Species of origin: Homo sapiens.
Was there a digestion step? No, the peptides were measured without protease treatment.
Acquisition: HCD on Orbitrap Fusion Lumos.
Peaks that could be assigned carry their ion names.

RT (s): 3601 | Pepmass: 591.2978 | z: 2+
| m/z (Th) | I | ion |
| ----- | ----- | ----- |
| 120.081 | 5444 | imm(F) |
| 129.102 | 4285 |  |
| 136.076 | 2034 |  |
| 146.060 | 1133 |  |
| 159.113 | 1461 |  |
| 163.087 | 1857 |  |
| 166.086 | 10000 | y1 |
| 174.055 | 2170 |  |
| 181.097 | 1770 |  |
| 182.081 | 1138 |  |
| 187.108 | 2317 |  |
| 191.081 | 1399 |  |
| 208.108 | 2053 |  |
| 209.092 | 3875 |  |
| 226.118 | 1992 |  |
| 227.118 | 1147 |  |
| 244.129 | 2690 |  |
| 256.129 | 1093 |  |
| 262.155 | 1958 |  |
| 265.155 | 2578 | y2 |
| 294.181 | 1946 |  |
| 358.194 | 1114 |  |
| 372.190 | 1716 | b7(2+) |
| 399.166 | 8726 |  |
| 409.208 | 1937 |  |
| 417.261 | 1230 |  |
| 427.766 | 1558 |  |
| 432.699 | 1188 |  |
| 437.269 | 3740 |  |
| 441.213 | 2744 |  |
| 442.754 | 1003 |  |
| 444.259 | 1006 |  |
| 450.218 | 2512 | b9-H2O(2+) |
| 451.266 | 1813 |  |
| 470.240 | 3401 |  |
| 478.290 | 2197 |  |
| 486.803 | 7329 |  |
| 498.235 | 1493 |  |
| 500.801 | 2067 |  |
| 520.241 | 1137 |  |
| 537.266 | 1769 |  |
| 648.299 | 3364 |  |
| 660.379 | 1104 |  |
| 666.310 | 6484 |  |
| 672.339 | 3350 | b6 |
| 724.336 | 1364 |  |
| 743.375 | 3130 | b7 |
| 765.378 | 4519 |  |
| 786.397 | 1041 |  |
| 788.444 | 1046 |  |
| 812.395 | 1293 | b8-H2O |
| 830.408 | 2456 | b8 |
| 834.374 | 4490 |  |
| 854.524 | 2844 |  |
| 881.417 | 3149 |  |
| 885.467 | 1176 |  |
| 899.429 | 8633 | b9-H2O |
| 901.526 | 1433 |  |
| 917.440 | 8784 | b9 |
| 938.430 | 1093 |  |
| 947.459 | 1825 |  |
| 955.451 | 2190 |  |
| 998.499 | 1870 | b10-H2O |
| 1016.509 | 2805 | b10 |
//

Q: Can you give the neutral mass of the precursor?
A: 1180.581 Da, i.e. (m/z − 1.00728) × 2.

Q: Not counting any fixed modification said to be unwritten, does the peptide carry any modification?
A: No, none.

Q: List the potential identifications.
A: MPKSEVASSVF (prob. 99%)
Likely also present: RLFKDQLVY/2 at m/z 591.34, with y1 at 182.081; b3 at 417.261; b5 at 660.379; b6 at 788.444; b7 at 901.526